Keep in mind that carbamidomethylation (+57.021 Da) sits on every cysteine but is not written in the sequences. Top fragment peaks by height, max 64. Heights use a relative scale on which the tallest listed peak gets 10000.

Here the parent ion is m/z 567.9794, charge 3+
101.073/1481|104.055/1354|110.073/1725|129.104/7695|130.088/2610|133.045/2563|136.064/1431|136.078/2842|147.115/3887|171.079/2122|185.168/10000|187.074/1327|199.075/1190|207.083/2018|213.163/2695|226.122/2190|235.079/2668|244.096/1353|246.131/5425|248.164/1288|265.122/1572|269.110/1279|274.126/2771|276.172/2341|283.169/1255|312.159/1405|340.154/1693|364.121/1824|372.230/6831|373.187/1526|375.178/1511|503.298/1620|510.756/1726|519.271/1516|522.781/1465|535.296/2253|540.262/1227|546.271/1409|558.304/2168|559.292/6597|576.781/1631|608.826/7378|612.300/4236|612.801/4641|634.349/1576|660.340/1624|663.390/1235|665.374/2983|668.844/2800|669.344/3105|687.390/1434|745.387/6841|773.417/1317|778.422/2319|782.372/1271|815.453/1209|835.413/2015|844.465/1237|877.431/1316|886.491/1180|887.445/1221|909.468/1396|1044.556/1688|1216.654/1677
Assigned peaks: y2+ = 276.17 | y5+ = 559.29 | y6+ = 687.39 | y7+ = 815.45 | y8+ = 886.49 | y10+ = 1044.56 | y10++ = 522.78 | y11++ = 558.30 | y12+ = 1216.65 | y12++ = 608.83 | y13++ = 665.37 | y14++ = 745.39 | b2+ = 213.16 | a2+ = 185.17 | int CIT = 375.18 | immonium Q = 101.07 | immonium C(cam) = 133.05
Peptide: VICITAGTAQKPGETR (confidence 0.99)
Error: +16.7 ppm; Bond coverage: 10 of 15

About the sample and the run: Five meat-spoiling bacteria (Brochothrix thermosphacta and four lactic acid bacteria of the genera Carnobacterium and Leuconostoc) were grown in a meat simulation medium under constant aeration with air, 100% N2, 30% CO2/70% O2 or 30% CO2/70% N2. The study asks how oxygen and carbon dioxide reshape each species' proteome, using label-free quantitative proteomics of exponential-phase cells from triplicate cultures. The sample: material: bacterial cells; medium: meat simulation medium; time: exponential growth phase. Enzymatic digestion was performed using trypsin. Instrument: Q Exactive HF-X (fragmentation by HCD).